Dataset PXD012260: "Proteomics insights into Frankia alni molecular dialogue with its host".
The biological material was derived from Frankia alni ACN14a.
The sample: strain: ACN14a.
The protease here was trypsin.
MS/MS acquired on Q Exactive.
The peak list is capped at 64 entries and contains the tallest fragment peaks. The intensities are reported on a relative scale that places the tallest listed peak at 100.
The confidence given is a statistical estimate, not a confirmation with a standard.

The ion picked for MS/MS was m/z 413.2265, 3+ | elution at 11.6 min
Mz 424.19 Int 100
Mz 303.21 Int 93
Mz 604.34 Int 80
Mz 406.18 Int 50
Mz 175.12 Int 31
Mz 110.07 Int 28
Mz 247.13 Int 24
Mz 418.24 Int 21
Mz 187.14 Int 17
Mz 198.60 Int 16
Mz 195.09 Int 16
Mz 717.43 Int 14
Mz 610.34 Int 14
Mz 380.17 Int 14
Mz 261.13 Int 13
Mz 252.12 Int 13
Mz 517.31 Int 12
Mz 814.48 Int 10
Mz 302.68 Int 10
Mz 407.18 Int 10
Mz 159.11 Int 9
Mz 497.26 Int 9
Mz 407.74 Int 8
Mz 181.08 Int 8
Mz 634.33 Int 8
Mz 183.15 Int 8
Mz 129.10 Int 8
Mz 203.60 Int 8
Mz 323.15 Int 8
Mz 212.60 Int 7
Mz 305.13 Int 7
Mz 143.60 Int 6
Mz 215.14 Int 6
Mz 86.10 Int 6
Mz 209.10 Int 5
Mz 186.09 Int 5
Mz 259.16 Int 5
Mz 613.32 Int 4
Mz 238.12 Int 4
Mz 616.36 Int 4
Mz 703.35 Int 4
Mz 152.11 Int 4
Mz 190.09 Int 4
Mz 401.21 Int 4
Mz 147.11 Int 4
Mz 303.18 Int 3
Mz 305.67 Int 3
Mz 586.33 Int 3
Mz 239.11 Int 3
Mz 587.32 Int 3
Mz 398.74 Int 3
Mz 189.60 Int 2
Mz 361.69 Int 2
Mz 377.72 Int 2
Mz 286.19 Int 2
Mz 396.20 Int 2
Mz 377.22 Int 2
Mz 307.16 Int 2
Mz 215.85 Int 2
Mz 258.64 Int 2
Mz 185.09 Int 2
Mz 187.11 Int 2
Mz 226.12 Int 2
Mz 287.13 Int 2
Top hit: HGQTPLSVDKR (99%)
Modifications: none; Molecular formula: C52H88N18O17; Monoisotopic mass: 1236.6575 Da; Share of listed intensity explained: 76%; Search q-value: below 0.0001; Organism: Frankia alni; Observed mass: 1236.658 Da
Peak annotations:
Mz 424.19 Int 100 [b4]
Mz 303.21 Int 93 [y2]
Mz 604.34 Int 80 [y5]
Mz 406.18 Int 50 [b4-H2O]
Mz 175.12 Int 31 [y1]
Mz 110.07 Int 28 [immonium H]
Mz 247.13 Int 24 [?]
Mz 418.24 Int 21 [y3]
Mz 187.14 Int 17 [?]
Mz 198.60 Int 16 [?]
Mz 195.09 Int 16 [b2]
Mz 717.43 Int 14 [y6]
Mz 610.34 Int 14 [?]
Mz 380.17 Int 14 [?]
Mz 261.13 Int 13 [b5++]
Mz 252.12 Int 13 [b5-H2O++]
Mz 517.31 Int 12 [y4]
Mz 814.48 Int 10 [y7]
Mz 302.68 Int 10 [y5++]
Mz 407.18 Int 10 [?]
Mz 159.11 Int 9 [int. SV-CO]
Mz 497.26 Int 9 [?]
Mz 407.74 Int 8 [y7++]
Mz 181.08 Int 8 [?]
Mz 634.33 Int 8 [b6]
Mz 183.15 Int 8 [?]
Mz 129.10 Int 8 [?]
Mz 203.60 Int 8 [b4-H2O++]
Mz 323.15 Int 8 [b3]
Mz 212.60 Int 7 [b4++]
Mz 305.13 Int 7 [b3-H2O]
Mz 143.60 Int 6 [y2-NH3++]
Mz 215.14 Int 6 [?]
Mz 86.10 Int 6 [immonium L/I]
Mz 209.10 Int 5 [?]
Mz 186.09 Int 5 [int. GQ]
Mz 259.16 Int 5 [y4++]
Mz 613.32 Int 4 [?]
Mz 238.12 Int 4 [?]
Mz 616.36 Int 4 [?]
Mz 703.35 Int 4 [b7-H2O]
Mz 152.11 Int 4 [y2++]
Mz 190.09 Int 4 [?]
Mz 401.21 Int 4 [y3-NH3]
Mz 147.11 Int 4 [?]
Mz 303.18 Int 3 [?]
Mz 305.67 Int 3 [?]
Mz 586.33 Int 3 [y5-H2O]
Mz 239.11 Int 3 [?]
Mz 587.32 Int 3 [y5-NH3]
Mz 398.74 Int 3 [y7-H2O++]
Mz 189.60 Int 2 [?]
Mz 361.69 Int 2 [?]
Mz 377.72 Int 2 [?]
Mz 286.19 Int 2 [y2-NH3]
Mz 396.20 Int 2 [a4]
Mz 377.22 Int 2 [?]
Mz 307.16 Int 2 [?]
Mz 215.85 Int 2 [?]
Mz 258.64 Int 2 [?]
Mz 185.09 Int 2 [?]
Mz 187.11 Int 2 [int. SV]
Mz 226.12 Int 2 [?]
Mz 287.13 Int 2 [int. GQT]